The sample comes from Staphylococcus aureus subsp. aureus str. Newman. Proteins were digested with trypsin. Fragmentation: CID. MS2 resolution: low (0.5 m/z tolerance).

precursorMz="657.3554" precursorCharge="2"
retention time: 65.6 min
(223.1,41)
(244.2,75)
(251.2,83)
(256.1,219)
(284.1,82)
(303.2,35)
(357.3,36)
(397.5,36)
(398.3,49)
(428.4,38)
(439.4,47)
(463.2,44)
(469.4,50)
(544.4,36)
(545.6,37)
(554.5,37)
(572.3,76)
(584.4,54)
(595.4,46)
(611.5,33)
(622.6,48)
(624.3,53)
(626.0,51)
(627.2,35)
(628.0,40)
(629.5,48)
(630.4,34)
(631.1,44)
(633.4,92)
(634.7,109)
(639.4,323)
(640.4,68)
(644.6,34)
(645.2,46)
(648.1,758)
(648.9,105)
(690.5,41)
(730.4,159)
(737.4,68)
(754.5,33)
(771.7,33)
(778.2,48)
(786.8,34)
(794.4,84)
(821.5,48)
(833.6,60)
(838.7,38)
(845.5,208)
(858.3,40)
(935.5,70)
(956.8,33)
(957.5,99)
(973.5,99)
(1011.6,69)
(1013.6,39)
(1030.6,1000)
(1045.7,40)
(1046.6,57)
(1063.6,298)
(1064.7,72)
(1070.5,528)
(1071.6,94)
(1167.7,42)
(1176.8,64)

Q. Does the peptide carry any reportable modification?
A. No, there is none to report.

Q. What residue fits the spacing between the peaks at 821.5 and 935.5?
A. That is a gap of 114.0, so it matches asparagine (N) (residue mass 114.0).

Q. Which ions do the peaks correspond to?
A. y2 244.2, y3 357.3, y6 690.5, y7 821.5, y8 935.5, y9 1063.6, y10 1176.8, b2 251.2, b5 624.3, b6 737.4, b7 794.4, b8 957.5, b9 1070.5, b10 1167.7, y9-NH3 1046.6, a2 223.1, parent-H2O(2+) 648.1, y9 isotope 1064.7, b9 isotope 1071.6

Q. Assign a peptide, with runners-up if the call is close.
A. HIQNMIGYIPK (0.99)

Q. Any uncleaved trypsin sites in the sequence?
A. No missed cleavages.

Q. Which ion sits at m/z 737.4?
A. The ion b6 accounts for m/z 737.4: the first 6 residues (HIQNMI), charge 1+.

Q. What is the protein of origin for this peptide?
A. Phosphoglucomutase (pgcA, Q99RE2), residues 209 to 219.